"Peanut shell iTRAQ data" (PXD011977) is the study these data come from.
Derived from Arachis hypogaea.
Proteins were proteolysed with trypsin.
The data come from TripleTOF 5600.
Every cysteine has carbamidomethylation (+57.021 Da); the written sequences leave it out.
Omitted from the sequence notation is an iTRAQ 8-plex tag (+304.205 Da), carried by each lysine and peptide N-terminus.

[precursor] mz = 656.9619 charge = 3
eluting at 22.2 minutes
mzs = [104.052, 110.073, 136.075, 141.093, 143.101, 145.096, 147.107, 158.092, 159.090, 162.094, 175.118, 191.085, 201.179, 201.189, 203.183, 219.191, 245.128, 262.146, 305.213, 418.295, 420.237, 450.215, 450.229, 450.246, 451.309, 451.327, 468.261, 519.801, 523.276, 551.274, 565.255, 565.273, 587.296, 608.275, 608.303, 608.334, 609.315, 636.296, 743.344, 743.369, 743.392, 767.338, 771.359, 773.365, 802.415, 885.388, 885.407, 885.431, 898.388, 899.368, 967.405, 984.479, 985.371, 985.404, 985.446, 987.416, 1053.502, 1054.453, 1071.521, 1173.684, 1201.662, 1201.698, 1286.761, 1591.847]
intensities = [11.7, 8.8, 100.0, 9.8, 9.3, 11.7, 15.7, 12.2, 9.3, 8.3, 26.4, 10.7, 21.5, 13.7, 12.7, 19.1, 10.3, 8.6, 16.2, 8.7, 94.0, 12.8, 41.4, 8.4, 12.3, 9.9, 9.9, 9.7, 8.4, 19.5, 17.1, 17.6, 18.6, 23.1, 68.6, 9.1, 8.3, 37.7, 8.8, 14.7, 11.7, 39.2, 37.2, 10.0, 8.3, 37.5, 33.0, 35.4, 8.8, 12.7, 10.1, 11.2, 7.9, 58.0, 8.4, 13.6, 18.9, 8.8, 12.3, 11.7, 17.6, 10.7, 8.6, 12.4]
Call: DMGYNVSMMADSTSR, high, 99%
Mods: only the fixed ones; Calculated mass: 1967.8694 Da; Backbone bonds with an ion: 13 of 14; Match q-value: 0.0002; Stretches of unproven order: S12-T13
Ion assignments:
175.12,y1
262.15,y2
450.23,y4
565.26,y5
636.30,y6
767.34,y7
898.39,y8
985.40,y9
420.24,b1
551.27,b2
608.30,b3
771.36,b4
885.41,b5
984.48,b6
1071.52,b7
158.09,y1-NH3
245.13,y2-NH3
967.41,y9-H2O
1053.50,b7-H2O
523.28,a2
743.37,a4
104.05,Imm-M
136.08,Imm-Y
305.21,tag ion